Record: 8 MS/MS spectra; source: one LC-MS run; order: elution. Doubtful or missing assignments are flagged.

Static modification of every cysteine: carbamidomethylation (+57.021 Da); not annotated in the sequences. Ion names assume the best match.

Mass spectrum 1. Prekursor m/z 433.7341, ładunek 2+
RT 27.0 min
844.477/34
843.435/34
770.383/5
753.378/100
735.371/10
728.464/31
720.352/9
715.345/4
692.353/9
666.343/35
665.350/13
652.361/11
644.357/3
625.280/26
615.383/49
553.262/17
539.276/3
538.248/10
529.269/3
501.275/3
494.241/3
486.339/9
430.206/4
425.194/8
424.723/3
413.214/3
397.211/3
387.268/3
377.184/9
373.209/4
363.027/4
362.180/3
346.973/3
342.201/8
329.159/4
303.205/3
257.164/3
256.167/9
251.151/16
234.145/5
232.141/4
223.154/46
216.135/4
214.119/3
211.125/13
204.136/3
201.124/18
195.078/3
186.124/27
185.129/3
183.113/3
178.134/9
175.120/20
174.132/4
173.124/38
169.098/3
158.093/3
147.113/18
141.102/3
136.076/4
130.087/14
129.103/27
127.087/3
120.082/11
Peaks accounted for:
147.113,y1 +K
553.262,y5
666.343,y6 +I
753.378,y7 +S
377.184,y7^2+
201.124,b2 +IS
720.352,b7
129.103,y1-H2O
130.087,y1-NH3
735.371,y7-H2O
183.113,b2-H2O
424.723,precursor-H2O^2+
Rank 1: ISIASPEK with a sodium ion in place of a proton (+21.982 Da) (unlocalised)
Assignment confidence: 90%
Also possible: nothing close

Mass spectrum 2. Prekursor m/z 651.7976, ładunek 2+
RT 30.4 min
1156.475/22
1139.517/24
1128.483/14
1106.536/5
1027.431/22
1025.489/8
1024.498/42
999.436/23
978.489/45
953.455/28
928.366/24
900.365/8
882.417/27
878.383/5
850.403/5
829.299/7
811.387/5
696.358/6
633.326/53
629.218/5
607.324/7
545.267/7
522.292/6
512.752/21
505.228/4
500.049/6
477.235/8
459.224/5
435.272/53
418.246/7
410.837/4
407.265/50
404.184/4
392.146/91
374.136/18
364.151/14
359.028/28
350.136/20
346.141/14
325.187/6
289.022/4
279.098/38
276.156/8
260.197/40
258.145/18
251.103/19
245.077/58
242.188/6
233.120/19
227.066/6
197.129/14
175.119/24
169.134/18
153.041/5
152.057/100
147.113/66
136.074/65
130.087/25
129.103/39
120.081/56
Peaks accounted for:
147.113,y1 +K
276.156,y2 +E
696.358,y6
811.387,y7 +D
882.417,y8 +A
953.455,y9 +A
477.235,y9^2+
1024.498,y10 +A
512.752,y10^2+
1139.517,y11 +D
279.098,b2 +YD
350.136,b3 +A
829.299,b8
928.366,b9 +V
1027.431,b10 +V
1156.475,b11 +E
129.103,y1-H2O
130.087,y1-NH3
258.145,y2-H2O
251.103,a2
999.436,a10
1128.483,a11
136.074,immonium Y
Rank 1: YDAAADEAVVEK with a sodium ion in place of a proton (+21.982 Da) (unlocalised)
Assignment confidence: 90%
Also possible: nothing close

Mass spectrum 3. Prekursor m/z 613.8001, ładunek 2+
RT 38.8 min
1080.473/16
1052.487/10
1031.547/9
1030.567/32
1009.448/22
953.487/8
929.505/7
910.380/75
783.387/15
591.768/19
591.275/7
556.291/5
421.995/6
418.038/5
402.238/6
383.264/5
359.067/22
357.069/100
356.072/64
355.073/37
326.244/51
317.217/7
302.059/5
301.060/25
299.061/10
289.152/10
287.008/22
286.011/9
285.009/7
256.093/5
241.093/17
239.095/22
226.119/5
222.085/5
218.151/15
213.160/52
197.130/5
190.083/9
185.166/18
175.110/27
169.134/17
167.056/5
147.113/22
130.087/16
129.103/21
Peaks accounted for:
147.113,y1 +K
218.151,y2 +A
317.217,y3 +V
783.387,y7
953.487,y9 +GI
556.291,y11^2+ +SA
910.380,b9
1009.448,b10 +V
129.103,y1-H2O
130.087,y1-NH3
256.093,b3-H2O
Rank 1: DSAGITVEDVAK + a sodium ion in place of a proton (+21.982 Da) (site open)
Assignment confidence: 90%
Also possible: nothing close

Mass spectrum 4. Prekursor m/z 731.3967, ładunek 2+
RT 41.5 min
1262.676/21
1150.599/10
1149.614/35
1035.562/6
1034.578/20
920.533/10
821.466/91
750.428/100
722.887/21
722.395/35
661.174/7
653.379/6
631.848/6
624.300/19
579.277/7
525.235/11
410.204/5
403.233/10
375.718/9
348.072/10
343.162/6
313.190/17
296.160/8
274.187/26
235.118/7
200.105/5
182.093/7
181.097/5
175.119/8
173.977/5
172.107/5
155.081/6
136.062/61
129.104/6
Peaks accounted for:
175.119,y1 +R
274.187,y2 +V
403.233,y3 +E
653.379,y5 +HI
750.428,y6 +P
375.718,y6^2+
821.466,y7 +A
920.533,y8 +V
1034.578,y9 +N
1149.614,y10 +D
1262.676,y11 +L
631.848,y11^2+
200.105,b2 +QA
313.190,b3 +L
182.093,b2-H2O
296.160,b3-NH3
410.204,b4-H2O
525.235,b5-NH3
624.300,b6-NH3
172.107,a2
722.395,precursor-H2O^2+
722.887,precursor-NH3^2+
235.118,int PH
343.162,int LDN
Rank 1: QALDNVAPHIEVR
Assignment confidence: 99%
Also possible: nothing close
Modified residues: none; Matched intensity: 80%; Bond coverage: 10 of 12; Cleavage: one end was not made by the enzyme

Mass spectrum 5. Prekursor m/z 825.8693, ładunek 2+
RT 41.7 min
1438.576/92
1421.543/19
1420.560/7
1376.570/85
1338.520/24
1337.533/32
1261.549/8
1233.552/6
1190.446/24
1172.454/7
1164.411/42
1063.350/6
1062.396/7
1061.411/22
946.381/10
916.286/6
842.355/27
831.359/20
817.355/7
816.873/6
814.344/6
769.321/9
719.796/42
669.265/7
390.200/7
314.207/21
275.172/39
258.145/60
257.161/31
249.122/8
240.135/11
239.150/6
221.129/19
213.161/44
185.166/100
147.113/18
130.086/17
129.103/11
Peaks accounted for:
147.113,y1 +K
275.172,y2 +Q
390.200,y3 +D
946.381,y8
1061.411,y9 +D
1190.446,y10 +E
1337.533,y11 +F
669.265,y11^2+
1438.576,y12 +T
719.796,y12^2+
769.321,y13^2+ +V
213.161,b2 +LV
314.207,b3 +T
842.355,b7
1261.549,b11
1376.570,b12 +D
129.103,y1-H2O
130.086,y1-NH3
257.161,y2-H2O
258.145,y2-NH3
1172.454,y10-H2O
1420.560,y12-H2O
1421.543,y12-NH3
185.166,a2
816.873,precursor-H2O^2+
817.355,precursor-NH3^2+
221.129,int TF-CO
249.122,int TF
Rank 1: LVTFEDDQGAYDQK with a sodium ion in place of a proton (+21.982 Da); the site is not settled
Assignment confidence: 90%
Also possible: nothing close

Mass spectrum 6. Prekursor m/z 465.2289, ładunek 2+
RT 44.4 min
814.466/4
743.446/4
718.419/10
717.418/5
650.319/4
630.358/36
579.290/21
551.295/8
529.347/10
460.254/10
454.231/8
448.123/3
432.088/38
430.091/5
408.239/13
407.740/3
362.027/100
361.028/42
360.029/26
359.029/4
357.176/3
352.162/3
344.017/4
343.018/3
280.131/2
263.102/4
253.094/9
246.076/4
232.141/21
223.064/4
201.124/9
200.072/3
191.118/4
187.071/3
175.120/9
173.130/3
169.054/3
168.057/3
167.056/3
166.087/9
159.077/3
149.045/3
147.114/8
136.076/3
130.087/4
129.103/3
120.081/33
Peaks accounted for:
166.087,y1 +F
280.131,y2 +N
253.094,b2 +HD
352.162,b3 +V
579.290,b5 +NI
263.102,y2-NH3
551.295,a5
120.081,immonium F
Rank 1: HDVNIANF
Assignment confidence: 70%
Also possible: nothing close

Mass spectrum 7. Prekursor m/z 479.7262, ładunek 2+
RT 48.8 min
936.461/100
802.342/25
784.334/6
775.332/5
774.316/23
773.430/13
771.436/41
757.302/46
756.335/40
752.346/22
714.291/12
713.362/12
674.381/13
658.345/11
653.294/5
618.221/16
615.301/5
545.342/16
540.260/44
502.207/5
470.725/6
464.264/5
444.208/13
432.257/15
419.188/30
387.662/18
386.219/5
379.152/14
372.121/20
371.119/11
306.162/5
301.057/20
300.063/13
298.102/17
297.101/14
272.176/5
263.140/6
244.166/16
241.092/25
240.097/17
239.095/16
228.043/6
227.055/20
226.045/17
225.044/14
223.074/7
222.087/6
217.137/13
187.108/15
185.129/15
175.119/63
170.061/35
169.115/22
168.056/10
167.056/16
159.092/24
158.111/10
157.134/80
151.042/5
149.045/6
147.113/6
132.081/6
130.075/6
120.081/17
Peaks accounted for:
175.119,y1 +R
306.162,y2 +M
540.260,y4 +FS
774.316,y6 +PD(na)
387.662,y6^2+
444.208,y7^2+ +L
185.129,b2 +AL
419.188,b4 +PD(na)
653.294,b6 +FS
784.334,b7 +M
757.302,y6-NH3
379.152,y6-NH3^2+
157.134,a2
756.335,a7
470.725,precursor-H2O^2+
372.121,int D(na)FS
120.081,immonium F
Rank 1: ALPDFSMR with a sodium ion in place of a proton (+21.982 Da); the site is not settled
Assignment confidence: 90%
Also possible: nothing close

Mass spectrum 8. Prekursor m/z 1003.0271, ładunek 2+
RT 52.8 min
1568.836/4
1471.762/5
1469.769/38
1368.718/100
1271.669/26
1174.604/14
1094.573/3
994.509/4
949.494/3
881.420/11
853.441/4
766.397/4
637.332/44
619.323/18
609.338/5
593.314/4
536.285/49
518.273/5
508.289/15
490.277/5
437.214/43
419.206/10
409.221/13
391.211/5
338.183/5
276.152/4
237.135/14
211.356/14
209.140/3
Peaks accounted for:
276.152,y2 +EK
949.494,y9
1174.604,y11 +PQ
1271.669,y12 +P
1368.718,y13 +P
1469.769,y14 +T
1568.836,y15 +V
853.441,y16^2+ +H
437.214,b4
536.285,b5 +V
637.332,b6 +T
419.206,b4-H2O
518.273,b5-H2O
619.323,b6-H2O
409.221,a4
508.289,a5
609.338,a6
994.509,precursor-NH3^2+
209.140,int VH-CO
237.135,int VH
338.183,int HVT
Rank 1: EAVHVTPPPQAGFADLVEK
Assignment confidence: 90%
Also possible: nothing close
Modified residues: none; Matched intensity: 89%; Bond coverage: 8 of 18; Cleavage: one end was not made by the enzyme

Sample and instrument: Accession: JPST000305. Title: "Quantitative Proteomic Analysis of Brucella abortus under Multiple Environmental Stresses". Species sampled: Brucella abortus. Brucella abortus was exposed for 3 h to seven single stresses (serum, nutrient starvation, acid/heat/salt/osmotic, peroxide/nitric oxide, oxygen deficiency, iron limitation, polymyxin B) and a combined multi-stress, then compared with a control grown in tryptic soy broth. Label-free proteomics quantified the proteome changes, with two biological and two technical replicates per condition. Experimental condition: strain: 104-M; material: cells. Peptides were produced with trypsin as the protease. Instrument of acquisition: Q Exactive.